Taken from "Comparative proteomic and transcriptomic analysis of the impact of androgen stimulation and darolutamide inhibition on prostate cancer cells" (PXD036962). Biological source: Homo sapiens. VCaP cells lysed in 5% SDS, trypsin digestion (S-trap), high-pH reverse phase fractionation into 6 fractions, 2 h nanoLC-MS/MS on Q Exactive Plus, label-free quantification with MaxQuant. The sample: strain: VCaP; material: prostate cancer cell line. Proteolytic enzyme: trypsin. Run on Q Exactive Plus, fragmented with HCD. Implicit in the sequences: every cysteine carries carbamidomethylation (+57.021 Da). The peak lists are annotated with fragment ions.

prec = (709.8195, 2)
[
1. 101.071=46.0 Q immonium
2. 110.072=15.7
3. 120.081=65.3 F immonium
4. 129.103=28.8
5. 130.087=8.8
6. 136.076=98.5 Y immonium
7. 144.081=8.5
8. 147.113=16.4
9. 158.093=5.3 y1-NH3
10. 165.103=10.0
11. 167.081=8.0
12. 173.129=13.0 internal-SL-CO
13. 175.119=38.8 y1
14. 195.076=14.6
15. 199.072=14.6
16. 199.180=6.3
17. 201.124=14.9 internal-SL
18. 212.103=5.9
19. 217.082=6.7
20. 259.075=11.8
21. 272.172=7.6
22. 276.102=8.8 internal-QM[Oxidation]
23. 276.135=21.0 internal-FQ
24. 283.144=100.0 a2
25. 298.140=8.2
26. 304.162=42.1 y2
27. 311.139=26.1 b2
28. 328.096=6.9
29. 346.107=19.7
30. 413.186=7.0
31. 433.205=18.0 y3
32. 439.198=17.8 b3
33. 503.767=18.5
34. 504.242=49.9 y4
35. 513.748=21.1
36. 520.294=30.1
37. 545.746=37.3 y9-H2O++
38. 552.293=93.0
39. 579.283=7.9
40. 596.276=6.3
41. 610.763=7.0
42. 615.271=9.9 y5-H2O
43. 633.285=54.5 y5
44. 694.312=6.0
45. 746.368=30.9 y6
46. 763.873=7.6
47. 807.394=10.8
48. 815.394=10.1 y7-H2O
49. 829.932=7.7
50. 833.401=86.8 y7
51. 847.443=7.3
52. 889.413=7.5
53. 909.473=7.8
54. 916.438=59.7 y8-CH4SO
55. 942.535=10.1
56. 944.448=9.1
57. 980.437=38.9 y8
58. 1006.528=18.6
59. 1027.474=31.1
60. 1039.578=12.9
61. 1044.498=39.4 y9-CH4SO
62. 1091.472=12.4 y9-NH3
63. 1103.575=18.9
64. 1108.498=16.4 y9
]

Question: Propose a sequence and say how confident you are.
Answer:
#1 YFQM[Oxidation]SLEAEER (confidence 99%)

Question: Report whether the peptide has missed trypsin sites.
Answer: Missed cleavages: none.

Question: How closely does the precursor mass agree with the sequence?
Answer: Calc. m/z 709.8165, error +4.3 ppm.